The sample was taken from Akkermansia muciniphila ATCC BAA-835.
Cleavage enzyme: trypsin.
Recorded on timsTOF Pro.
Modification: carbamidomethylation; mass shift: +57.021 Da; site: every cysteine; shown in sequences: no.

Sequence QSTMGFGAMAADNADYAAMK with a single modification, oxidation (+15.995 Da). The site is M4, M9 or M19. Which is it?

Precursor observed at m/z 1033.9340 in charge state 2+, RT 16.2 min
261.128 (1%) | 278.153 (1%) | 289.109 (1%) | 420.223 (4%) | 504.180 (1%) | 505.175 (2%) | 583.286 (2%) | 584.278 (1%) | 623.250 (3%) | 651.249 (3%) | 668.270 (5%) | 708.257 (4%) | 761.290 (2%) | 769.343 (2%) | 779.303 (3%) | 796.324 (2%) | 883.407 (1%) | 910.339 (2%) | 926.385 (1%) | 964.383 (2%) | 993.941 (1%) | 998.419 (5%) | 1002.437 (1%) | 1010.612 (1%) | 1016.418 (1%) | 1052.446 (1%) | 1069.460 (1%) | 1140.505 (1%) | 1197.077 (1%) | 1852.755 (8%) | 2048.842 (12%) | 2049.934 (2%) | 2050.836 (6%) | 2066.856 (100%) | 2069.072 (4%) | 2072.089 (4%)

With the modification on M4 there is a fit to b(6) at 668.270 and b(8) at 796.324; with it on M9 there is not. Checked against y(4) at 420.223, b(6) at 668.270 and b(10) at 998.419: M4 fits, no fit for M19. The position is M4, as in QSTM[Oxidation]GFGAMAADNADYAAMK.

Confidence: almost certain, 99%
Peak annotations: 278.153 = y(2), 420.223 = y(4), 583.286 = y(5), 769.343 = y(7), 883.407 = y(8), 1140.505 = y(11), 926.385 = y(18) 2+, 668.270 = b(6), 796.324 = b(8), 998.419 = b(10), 1069.460 = b(11), 261.128 = y(2)-NH3, 1052.446 = y(10)-NH3, 504.180 = b(5)-NH3, 651.249 = b(6)-NH3, 708.257 = b(7)-NH3, 779.303 = b(8)-NH3, 910.339 = b(9)-NH3, 2066.856 = p